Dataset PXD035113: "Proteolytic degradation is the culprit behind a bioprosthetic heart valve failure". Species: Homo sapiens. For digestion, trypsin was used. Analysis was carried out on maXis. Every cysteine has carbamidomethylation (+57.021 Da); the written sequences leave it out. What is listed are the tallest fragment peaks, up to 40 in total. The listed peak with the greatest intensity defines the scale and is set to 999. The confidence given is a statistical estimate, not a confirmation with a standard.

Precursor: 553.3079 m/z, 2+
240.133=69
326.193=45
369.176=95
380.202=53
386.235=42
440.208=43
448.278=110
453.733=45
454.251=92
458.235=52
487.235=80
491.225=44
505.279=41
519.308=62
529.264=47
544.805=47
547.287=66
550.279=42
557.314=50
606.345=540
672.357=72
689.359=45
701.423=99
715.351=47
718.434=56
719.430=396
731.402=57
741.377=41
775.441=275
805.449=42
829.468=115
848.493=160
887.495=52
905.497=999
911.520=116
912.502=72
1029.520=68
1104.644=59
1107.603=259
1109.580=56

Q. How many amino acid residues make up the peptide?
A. It has 11 residues.

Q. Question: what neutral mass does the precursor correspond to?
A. Taking the proton mass 1.00728 off the m/z and then multiplying by 2 gives 1104.601 Da.

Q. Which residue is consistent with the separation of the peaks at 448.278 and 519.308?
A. The difference is 71.030, which corresponds to alanine (A), residue mass 71.037.

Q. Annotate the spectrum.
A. y4 448.278, y5 +A 519.308, y6 +S 606.345, y7 +I 719.430, y9 +GE 905.497, y7-18 701.423, y9-18 887.495, b3-18 240.133, b4-18 369.176, p-17^2+ 544.805

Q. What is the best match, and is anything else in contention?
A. SLGEISALTSK
Est. probability: 0.99

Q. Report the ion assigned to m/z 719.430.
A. m/z 719.430 is labelled y7, which refers to the last 7 residues (ISALTSK), charge 1+.

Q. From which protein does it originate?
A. Vinculin (VCL, P18206), residues 434 to 444.

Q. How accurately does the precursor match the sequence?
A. Expected m/z 553.3086; deviation -1.3 ppm.

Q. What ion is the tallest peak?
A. m/z 905.497 = y9; the last 9 residues (GEISALTSK), charge 1+.